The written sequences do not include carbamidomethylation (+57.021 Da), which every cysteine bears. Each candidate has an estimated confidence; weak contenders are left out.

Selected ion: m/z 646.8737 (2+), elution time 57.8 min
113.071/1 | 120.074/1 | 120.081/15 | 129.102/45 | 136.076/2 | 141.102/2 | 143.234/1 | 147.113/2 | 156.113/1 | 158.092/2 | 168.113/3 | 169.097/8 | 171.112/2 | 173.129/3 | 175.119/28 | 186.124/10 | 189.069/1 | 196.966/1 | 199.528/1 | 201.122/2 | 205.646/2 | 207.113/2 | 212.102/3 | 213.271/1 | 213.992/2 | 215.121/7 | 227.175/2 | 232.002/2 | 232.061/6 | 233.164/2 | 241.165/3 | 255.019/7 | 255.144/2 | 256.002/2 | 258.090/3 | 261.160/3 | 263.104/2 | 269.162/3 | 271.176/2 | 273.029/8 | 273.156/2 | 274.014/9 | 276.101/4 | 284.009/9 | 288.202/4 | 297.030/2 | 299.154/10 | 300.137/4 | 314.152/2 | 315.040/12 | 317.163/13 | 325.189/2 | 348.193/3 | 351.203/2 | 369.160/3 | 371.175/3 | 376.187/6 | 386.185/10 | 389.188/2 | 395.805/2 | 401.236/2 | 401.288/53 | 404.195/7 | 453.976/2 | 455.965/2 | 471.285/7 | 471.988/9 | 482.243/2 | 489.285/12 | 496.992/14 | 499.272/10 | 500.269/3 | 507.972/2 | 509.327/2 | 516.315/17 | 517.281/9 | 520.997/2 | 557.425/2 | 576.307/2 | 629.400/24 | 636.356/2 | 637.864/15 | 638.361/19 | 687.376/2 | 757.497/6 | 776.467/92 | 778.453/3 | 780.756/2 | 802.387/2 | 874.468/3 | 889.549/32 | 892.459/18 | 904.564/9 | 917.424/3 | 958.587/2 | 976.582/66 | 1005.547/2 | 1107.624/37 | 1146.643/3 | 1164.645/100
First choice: KGMSIFLDILR (near certain, 99%)
Mods: none | Chemical formula: C59H101N15O15S | Precursor mass error: +0.5 ppm | Explained intensity: 73% | Bond coverage: 10 of 10 | Source protein: N-terminal EF-hand calcium-binding protein 1 (NECAB1, Q8N987) | Location: 26-36 | Species: Homo sapiens | Neutral mass: 1291.733 Da | Stretches of unproven order: none
Peak identities:
| m/z | ion |
|---|---|
| 1164.645 | y(10) |
| 776.467 | y(6) |
| 976.582 | y(8) |
| 401.288 | y(3) |
| 1107.624 | y(9) |
| 889.549 | y(7) |
| 175.119 | y(1) |
| 629.400 | y(5) |
| 638.361 | precursor-NH3++ |
| 892.459 | b(8) |
| 516.315 | y(4) |
| 120.081 | imm. F |
| 637.864 | precursor-H2O++ |
| 317.163 | b(3) |
| 489.285 | a(5) |
| 299.154 | b(3)-H2O |
| 186.124 | b(2) |
| 386.185 | b(4)-H2O |
| 499.272 | b(5)-H2O |
| 517.281 | b(5) |
| 169.097 | b(2)-NH3 |
| 404.195 | b(4) |
| 376.187 | int. FLD |
| 276.101 | int. GMS |
| 300.137 | b(3)-NH3 |
| 288.202 | y(2) |
| 258.090 | int. GMS-H2O |
| 168.113 | b(2)-H2O |
| 1146.643 | y(10)-H2O |
| 173.129 | int. SI-CO |
| 348.193 | int. SIF |
| 261.160 | int. IF |
| 227.175 | int. IL |
| 271.176 | y(2)-NH3 |
| 1005.547 | b(9) |
| 201.122 | int. SI |
| 389.188 | int. GMSI |
| 158.092 | y(1)-NH3 |
| 233.164 | int. IF-CO |
| 189.069 | int. GM |

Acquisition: Sampled organism(s): Homo sapiens. MS/MS fragmentation: HCD.